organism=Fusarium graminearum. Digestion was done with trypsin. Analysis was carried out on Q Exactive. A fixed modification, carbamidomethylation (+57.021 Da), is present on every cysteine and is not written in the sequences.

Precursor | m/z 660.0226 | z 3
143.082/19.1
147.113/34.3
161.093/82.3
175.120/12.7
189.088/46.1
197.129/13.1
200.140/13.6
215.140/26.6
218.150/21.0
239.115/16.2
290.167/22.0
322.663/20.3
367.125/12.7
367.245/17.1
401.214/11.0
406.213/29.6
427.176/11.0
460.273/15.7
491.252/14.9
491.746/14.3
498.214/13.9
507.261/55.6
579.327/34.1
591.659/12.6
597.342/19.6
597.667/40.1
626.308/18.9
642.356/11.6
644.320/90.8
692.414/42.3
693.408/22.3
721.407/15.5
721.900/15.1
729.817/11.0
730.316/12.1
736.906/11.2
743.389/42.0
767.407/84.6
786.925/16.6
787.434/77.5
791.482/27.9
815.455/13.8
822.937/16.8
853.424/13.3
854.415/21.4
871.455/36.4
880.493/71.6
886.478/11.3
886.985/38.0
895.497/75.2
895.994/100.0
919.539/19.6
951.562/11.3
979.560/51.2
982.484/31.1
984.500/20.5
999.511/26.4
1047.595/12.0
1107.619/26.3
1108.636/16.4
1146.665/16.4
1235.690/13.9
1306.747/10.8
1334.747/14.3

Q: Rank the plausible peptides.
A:
1. TSPIRPDIVQQVHTGMAK: 0.99

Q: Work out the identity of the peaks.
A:
| m/z | ion |
|---|---|
| 147.113 | y1 |
| 161.093 | a2 |
| 189.088 | b2 |
| 200.140 | y2-18 |
| 218.150 | y2 |
| 239.115 | internal-HT |
| 322.663 | y6^2+ |
| 367.245 | internal-PIR |
| 406.213 | y4 |
| 427.176 | internal-HTGM |
| 491.252 | y9-18^2+ |
| 491.746 | y9-17^2+ |
| 507.261 | y5 |
| 579.327 | internal-PIRPD |
| 626.308 | y6-18 |
| 644.320 | y6 |
| 692.414 | internal-PIRPDI |
| 743.389 | y7 |
| 767.407 | b7 |
| 786.925 | b14^2+ |
| 854.415 | y8-17 |
| 871.455 | y8 |
| 880.493 | b8 |
| 886.985 | y16-17^2+ |
| 895.497 | y16^2+ |
| 895.994 | y16^2+ iso1 |
| 951.562 | a9 |
| 979.560 | b9 |
| 982.484 | y9-17 |
| 999.511 | y9 |
| 1107.619 | b10 |
| 1306.747 | a12 |
| 1334.747 | b12 |

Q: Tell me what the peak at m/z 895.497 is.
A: The ion at m/z 895.497 is y16^2+, corresponding to the last 16 residues (PIRPDIVQQVHTGMAK), charge 2+.

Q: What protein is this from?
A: Large ribosomal subunit protein uL4 C-terminal domain-containing protein (MDCFG202_LOCUS206396, A0A9N8NJJ1, Gibberella zeae), residues 1110 to 1127; it is shared, with other genes numbering 1.

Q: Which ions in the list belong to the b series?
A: b2, b7, b8, b9, b10, b12 and b14.

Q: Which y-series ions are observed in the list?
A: y1, y2, y4, y5, y6, y7, y8, y9 and y16.